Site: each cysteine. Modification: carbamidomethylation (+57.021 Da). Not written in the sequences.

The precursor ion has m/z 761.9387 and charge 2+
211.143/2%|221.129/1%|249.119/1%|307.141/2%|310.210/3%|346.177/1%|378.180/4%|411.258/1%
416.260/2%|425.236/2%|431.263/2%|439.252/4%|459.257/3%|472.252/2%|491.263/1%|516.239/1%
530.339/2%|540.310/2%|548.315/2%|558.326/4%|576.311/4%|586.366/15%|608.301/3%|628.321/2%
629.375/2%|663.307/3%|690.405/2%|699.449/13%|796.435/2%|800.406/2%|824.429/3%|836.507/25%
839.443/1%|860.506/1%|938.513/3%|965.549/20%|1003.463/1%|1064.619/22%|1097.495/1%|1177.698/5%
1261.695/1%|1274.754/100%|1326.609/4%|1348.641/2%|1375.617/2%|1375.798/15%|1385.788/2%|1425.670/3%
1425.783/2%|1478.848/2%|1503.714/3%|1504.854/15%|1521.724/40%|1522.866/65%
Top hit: FTPIVEHLGLQIR (confidence 99%)
Calculated mass: 1521.8667 Da | Precursor mass error: -2.6 ppm | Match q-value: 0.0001 | From protein: RNA-binding protein PNO1 (Pno1, Q9CPS7) | Organism: Mus musculus | Neutral mass: 1521.863 Da | Peptide ends: one end was not made by the enzyme | Order taken from the database: G9-L10, Q11-R13
Fragment assignments: 1274.754 -> y11 | 1522.866 -> precursor | 836.507 -> y7 | 1064.619 -> y9 | 965.549 -> y8 | 1375.798 -> y12 | 586.366 -> y5 | 699.449 -> y6 | 1177.698 -> y10 | 439.252 -> int PIVE | 576.311 -> int PIVEH | 558.326 -> b5 | 459.257 -> b4 | 824.429 -> b7 | 310.210 -> int PIV | 416.260 -> y3 | 796.435 -> a7 | 211.143 -> int PI | 431.263 -> a4 | 346.177 -> b3 | 411.258 -> int TPIV | 221.129 -> a2 | 249.119 -> b2

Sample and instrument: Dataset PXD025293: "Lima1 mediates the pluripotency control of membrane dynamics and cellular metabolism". The sample material stems from Mus musculus. Sample details: treatment: proximity-dependent biotinylation of Lima1 interactors; extract: anti-biotin antibody enrichment of biotinylated peptides. Proteins were digested with trypsin. Source instrument: timsTOF Pro. The peak lists were processed by MaxQuant, which moves fragments of known charge to their 1+ m/z.